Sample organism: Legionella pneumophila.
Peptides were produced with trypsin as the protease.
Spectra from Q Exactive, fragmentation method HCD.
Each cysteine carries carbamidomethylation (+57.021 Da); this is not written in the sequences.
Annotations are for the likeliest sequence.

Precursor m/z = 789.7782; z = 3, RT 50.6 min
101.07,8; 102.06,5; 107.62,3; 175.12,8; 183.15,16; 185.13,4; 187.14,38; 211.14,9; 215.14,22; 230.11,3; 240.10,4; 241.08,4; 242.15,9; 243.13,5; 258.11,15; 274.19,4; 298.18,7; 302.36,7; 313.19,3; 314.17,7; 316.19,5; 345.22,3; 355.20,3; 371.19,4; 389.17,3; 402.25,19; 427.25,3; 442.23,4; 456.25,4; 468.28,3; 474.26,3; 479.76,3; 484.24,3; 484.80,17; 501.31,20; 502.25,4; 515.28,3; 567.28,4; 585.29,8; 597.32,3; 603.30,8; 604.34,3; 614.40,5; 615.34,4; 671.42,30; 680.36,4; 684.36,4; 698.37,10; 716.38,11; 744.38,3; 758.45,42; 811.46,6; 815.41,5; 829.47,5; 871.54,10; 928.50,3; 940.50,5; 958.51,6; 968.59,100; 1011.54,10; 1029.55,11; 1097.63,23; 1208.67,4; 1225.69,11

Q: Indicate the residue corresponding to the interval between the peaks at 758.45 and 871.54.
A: The spacing comes out at 113.09. That corresponds to leucine or isoleucine (L/I), residue mass 113.08.

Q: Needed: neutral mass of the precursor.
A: (m/z − 1.00728) × 3 = 2366.313 Da.

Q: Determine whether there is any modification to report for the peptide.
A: Negative.

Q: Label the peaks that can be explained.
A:
175.12	y1 +R
274.19	y2 +V
345.22	y3 +A
402.25	y4 +G
501.31	y5 +V
614.40	y6 +I
671.42	y7 +G
758.45	y8 +S
871.54	y9 +L
968.59	y10 +P
484.80	y10++
1097.63	y11 +E
1225.69	y12 +Q
215.14	b2 +TL
316.19	b3 +T
474.26	b5 +SA
603.30	b6 +E
716.38	b7 +I
829.47	b8 +L
958.51	b9 +E
1029.55	b10 +A
1208.67	y12-NH3
604.34	y12-H2O++
298.18	b3-H2O
456.25	b5-H2O
585.29	b6-H2O
698.37	b7-H2O
811.46	b8-H2O
940.50	b9-H2O
1011.54	b10-H2O
187.14	a2
183.15	internal-PL-CO
185.13	internal-AL
211.14	internal-PL
230.11	internal-QE-CO
240.10	internal-QE-H2O
242.15	internal-LQ
243.13	internal-EI
258.11	internal-QE
313.19	internal-ALQ
314.17	internal-AEI
355.20	internal-PLSG
371.19	internal-LQE
389.17	internal-TSAE
427.25	internal-AEIL
442.23	internal-EALQ
468.28	internal-PLSGI
101.07	imm Q
102.06	imm E

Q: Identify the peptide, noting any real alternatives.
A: TLTSAEILEALQEPLSGIVGAVR [99%]

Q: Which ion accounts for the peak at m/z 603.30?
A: Ion b6 is the peak at m/z 603.30: the first 6 residues (TLTSAE), charge 1+.

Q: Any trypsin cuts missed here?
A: It has none.

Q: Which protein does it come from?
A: Cell shape-determining protein MreB (mreB_1, A0A0C9N220), residues 248 to 270.

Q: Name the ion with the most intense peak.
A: That peak, m/z 968.59, is y10: the last 10 residues (PLSGIVGAVR), charge 1+.